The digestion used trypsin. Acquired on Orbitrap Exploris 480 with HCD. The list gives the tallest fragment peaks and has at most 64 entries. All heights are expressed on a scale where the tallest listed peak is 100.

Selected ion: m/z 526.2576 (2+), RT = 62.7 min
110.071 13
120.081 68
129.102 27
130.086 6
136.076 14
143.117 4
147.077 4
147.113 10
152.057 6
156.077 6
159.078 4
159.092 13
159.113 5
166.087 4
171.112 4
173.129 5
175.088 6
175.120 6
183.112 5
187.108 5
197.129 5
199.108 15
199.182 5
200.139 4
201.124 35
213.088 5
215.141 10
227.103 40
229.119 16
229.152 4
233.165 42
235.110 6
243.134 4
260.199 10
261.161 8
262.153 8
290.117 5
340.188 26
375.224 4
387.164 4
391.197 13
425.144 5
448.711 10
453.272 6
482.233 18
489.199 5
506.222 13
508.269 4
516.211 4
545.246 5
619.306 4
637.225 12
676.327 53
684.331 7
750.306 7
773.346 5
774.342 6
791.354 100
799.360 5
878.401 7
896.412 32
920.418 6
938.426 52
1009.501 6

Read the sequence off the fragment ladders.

Precursor m/z 526.2576 at 2+ works out to 1050.501 Da neutral mass.

y ladder (C-terminus first), start = water + proton (19.018):
y1 175.120: +156.102 = R
y2 262.153: +87.033 = S
y3 391.197: +129.044 = E
y4 506.222: +115.025 = D
y5 619.306: +113.084 = L/I
y6 676.327: +57.021 = G
y7 791.354: +115.027 = D
y8 938.426: +147.072 = F
MH+ minus the last y ion: 113.08 = L/I

The spectrum matches IFDGLDESR, whose calculated mass is 1050.498 Da. Telling L from I takes more than these masses.

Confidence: 95%
Identified fragments:
175.120  y1
262.153  y2
391.197  y3
506.222  y4
619.306  y5
676.327  y6
791.354  y7
938.426  y8
261.161  b2
489.199  y4-NH3
773.346  y7-H2O
920.418  y8-H2O
233.165  a2
143.117  internal GL-CO
171.112  internal GL
201.124  internal LD-CO
229.119  internal LD
120.081  imm(F)